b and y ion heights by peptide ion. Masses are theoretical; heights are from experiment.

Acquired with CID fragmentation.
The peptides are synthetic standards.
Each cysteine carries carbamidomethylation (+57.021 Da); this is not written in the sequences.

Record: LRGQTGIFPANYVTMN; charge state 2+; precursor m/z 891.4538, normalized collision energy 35
(264.101, 5) = y2
(270.192, 4) = b2
(327.214, 6) = b3
(365.149, 19) = y3
(437.251, 4) = b8^2
(455.272, 15) = b4
(464.217, 16) = y4
(521.296, 4) = b10^2
(556.320, 25) = b5
(578.317, 16) = b11^2
(613.342, 30) = b6
(627.281, 21) = y5
(659.849, 21) = b12^2
(709.383, 67) = b13^2
(726.426, 232) = b7
(741.324, 26) = y6
(759.907, 96) = b14^2
(812.361, 26) = y7
(825.427, 127) = b15^2
(873.494, 1000) = b8
(909.413, 150) = y8
(970.547, 11) = b9
(1041.584, 28) = b10
(1056.482, 128) = y9
(1155.627, 28) = b11
(1169.566, 15) = y10
(1226.587, 9) = y11
(1318.690, 51) = b12
(1327.635, 15) = y12
(1417.759, 87) = b13
(1455.694, 2) = y13
(1512.715, 14) = y14
(1518.806, 12) = b14

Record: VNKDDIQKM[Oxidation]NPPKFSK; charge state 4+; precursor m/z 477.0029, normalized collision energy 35
(147.113, 4) = y1
(191.110, 1) = y3^2
(214.119, 50) = b2
(229.124, 3) = b4^2
(234.145, 7) = y2
(235.143, 6) = y6^3
(286.637, 10) = b5^2
(314.507, 1) = b8^3
(322.169, 1) = y8^3
(342.214, 15) = b3
(343.179, 58) = b6^2
(352.211, 62) = y6^2
(363.518, 1) = b9^3
(364.867, 26) = y9^3
(381.213, 18) = y3
(401.533, 9) = b10^3
(407.209, 12) = b7^2
(407.553, 25) = y10^3
(409.232, 10) = y7^2
(433.884, 38) = b11^3
(445.248, 724) = y11^3
(457.241, 475) = b4
(466.234, 27) = b12^3
(482.750, 22) = y8^2
(483.590, 79) = y12^3
(508.933, 13) = b13^3
(509.308, 13) = y4
(521.933, 158) = y13^3
(546.797, 114) = y9^2
(557.956, 29) = b14^3
(564.631, 897) = y14^3
(572.267, 290) = b5
(586.966, 87) = b15^3
(601.795, 91) = b10^2
(602.645, 1000) = y15^3
(606.361, 336) = y5
(610.826, 77) = y10^2
(650.322, 28) = b11^2
(667.368, 31) = y11^2
(685.352, 41) = b6
(698.848, 5) = b12^2
(703.414, 59) = y6
(724.882, 23) = y12^2
(762.896, 8) = b13^2
(782.395, 113) = y13^2
(813.410, 17) = b7
(817.457, 16) = y7
(941.505, 4) = b8
(964.492, 8) = y8
(1092.587, 1) = y9
(1202.583, 1) = b10

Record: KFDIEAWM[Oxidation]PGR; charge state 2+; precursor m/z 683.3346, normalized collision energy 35
(232.140, 11) = y2
(276.171, 89) = b2
(329.193, 565) = y3
(367.176, 11) = y6^2
(391.198, 295) = b3
(431.697, 6) = y7^2
(476.229, 462) = y4
(488.239, 33) = y8^2
(504.282, 214) = b4
(519.242, 10) = b8^2
(567.768, 5) = b9^2
(596.279, 20) = b10^2
(619.287, 47) = y10^2
(633.324, 286) = b5
(662.308, 649) = y5
(704.361, 191) = b6
(733.345, 778) = y6
(862.388, 1000) = y7
(890.441, 311) = b7
(975.472, 731) = y8
(1037.476, 405) = b8
(1090.499, 930) = y9
(1191.550, 40) = b10
(1237.567, 911) = y10

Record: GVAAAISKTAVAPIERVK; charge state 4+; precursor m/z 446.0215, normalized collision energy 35
(147.113, 16) = y1
(157.097, 1000) = b2
(215.475, 10) = y5^3
(228.134, 257) = b3
(246.181, 5) = y2
(266.166, 7) = y4^2
(271.504, 53) = y7^3
(299.171, 165) = b4
(304.527, 35) = y8^3
(328.206, 85) = y9^3
(349.713, 307) = b8^2
(370.208, 190) = b5
(400.237, 167) = b9^2
(402.282, 125) = y3
(404.587, 90) = y11^3
(433.598, 202) = y12^3
(435.756, 120) = b10^2
(456.287, 396) = y8^2
(483.293, 138) = b6
(485.290, 66) = b11^2
(512.635, 160) = b16^3
(520.809, 37) = b12^2
(531.325, 98) = y4
(570.325, 54) = b7
(575.352, 134) = y17^3
(606.377, 26) = y11^2
(644.409, 53) = y5
(649.893, 168) = y12^2
(690.398, 16) = b15^2
(698.420, 60) = b8
(706.435, 71) = y13^2
(741.462, 185) = y6
(768.449, 9) = b16^2
(777.472, 8) = y15^2
(799.467, 30) = b9
(812.499, 5) = y7
(862.525, 2) = y17^2
(870.504, 15) = b10
(969.573, 2) = b11

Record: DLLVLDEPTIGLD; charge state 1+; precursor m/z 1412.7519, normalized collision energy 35
(417.234, 4) = y4
(441.271, 16) = b4
(518.282, 2) = y5
(554.355, 39) = b5
(615.335, 313) = y6
(669.382, 38) = b6
(744.377, 57) = y7
(798.424, 176) = b7
(859.404, 29) = y8
(895.477, 13) = b8
(972.488, 79) = y9
(996.525, 172) = b9
(1071.557, 45) = y10
(1109.609, 1000) = b10
(1166.630, 245) = b11
(1184.641, 20) = y11
(1279.714, 546) = b12
(1297.725, 7) = y12